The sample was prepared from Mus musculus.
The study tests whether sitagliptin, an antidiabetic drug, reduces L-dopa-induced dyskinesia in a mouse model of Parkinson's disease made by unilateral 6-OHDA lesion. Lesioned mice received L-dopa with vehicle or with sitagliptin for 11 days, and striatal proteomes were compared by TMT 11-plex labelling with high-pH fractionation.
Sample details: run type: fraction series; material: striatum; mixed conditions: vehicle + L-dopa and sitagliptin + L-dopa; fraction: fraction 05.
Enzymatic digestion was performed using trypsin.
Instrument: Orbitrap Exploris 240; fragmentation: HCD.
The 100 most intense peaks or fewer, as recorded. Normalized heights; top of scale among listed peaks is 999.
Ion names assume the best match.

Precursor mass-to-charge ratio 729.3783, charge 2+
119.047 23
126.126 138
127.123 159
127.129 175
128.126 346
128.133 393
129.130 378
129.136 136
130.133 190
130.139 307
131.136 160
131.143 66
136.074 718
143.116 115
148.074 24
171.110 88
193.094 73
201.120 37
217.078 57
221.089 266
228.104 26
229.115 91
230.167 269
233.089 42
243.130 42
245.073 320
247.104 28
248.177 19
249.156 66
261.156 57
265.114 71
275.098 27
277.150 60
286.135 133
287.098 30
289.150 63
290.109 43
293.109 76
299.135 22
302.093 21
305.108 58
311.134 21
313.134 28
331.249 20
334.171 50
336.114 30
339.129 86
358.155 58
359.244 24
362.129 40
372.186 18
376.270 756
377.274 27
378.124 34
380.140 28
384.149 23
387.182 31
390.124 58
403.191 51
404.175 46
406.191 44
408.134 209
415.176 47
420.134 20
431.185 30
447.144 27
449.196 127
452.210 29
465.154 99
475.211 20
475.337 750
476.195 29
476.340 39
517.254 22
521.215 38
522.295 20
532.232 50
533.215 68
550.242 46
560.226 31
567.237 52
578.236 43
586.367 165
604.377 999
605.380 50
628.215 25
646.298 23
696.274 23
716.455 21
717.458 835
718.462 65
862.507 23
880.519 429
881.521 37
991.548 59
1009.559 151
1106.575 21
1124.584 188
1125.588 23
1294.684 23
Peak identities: [(376.270, "y1 +K(+229.16)"), (475.337, "y2 +V"), (604.377, "y3 +E"), (717.458, "y4 +L"), (880.519, "y5 +Y"), (1009.559, "y6 +E"), (1124.584, "y7 +D"), (1294.684, "y9 +GI"), (221.089, "b2 +YG"), (334.171, "b3 +I"), (449.196, "b4 +D"), (578.236, "b5 +E"), (359.244, "y1-NH3"), (586.367, "y3-H2O"), (862.507, "y5-H2O"), (991.548, "y6-H2O"), (1106.575, "y7-H2O"), (431.185, "b4-H2O"), (560.226, "b5-H2O"), (193.094, "a2"), (550.242, "a5"), (143.116, "int(GI-CO)"), (171.110, "int(GI)"), (201.120, "int(ID-CO)"), (217.078, "int(DE-CO)"), (229.115, "int(ID)"), (243.130, "int(LE)"), (245.073, "int(DE)"), (249.156, "int(YL-CO)"), (265.114, "int(EY-CO)"), (275.098, "int(EY-H2O)"), (277.150, "int(YL)"), (286.135, "int(GID)"), (293.109, "int(EY)"), (358.155, "int(IDE)"), (390.124, "int(DEY-H2O)"), (406.191, "int(EYL)"), (408.134, "int(DEY)"), (415.176, "int(GIDE)"), (521.215, "int(IDEY)"), (136.074, "Imm-Y"), (230.167, "cleaved tag"), (126.126, "reporter ion"), (127.123, "reporter ion"), (127.129, "reporter ion"), (128.126, "reporter ion"), (128.133, "reporter ion"), (129.130, "reporter ion"), (129.136, "reporter ion"), (130.133, "reporter ion"), (130.139, "reporter ion"), (131.136, "reporter ion"), (131.143, "reporter ion"), (377.274, "y1 M+1"), (476.340, "y2 M+1"), (605.380, "y3 M+1"), (718.462, "y4 M+1"), (881.521, "y5 M+1"), (1125.588, "y7 M+1")]
Peptide: YGIDEYLEVK(+229.16) (confidence 99%)
Precursor mass error: -15.9 ppm | Explained intensity: 88% | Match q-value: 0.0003 | From protein: Succinate-semialdehyde dehydrogenase, mitochondrial (Aldh5a1, Q8BWF0) | Position in protein: 507-516